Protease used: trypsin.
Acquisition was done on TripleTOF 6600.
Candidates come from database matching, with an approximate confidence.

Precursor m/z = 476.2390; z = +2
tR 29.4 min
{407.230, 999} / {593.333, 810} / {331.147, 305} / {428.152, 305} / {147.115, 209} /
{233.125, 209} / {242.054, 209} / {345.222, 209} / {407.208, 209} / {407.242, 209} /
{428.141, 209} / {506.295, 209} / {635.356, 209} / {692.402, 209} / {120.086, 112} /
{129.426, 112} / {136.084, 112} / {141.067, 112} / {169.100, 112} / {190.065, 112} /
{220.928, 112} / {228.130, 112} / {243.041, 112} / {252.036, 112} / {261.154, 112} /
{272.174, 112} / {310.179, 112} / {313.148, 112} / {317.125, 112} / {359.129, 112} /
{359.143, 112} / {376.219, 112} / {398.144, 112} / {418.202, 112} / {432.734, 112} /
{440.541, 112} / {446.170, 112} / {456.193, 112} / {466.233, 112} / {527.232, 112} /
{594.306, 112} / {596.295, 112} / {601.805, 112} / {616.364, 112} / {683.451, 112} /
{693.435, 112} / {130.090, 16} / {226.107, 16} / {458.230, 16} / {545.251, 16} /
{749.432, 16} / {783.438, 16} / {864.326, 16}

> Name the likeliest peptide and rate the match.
{"[+42.0106]-C[+57.0215]GVSVPYK": 0.90}

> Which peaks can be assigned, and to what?
147.115: y1 +K | 310.179: y2 +Y | 407.230: y3 +P | 506.295: y4 +V | 593.333: y5 +S | 692.402: y6 +V | 749.432: y7 +G | 359.143: b3 +[+42.0106]-C[+57.0215]GV | 446.170: b4 +S | 545.251: b5 +V | 130.090: y1-NH3 | 242.054: b2-H2O | 428.152: b4-H2O | 527.232: b5-H2O | 331.147: a3

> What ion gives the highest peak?
m/z: 407.230 | Ion: y3 | Description: the last 3 residues (PYK), charge 1+

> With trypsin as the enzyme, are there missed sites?
Count: 0.

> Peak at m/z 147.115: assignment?
Peak at m/z 147.115, assigned y1: the last residue (K), charge 1+.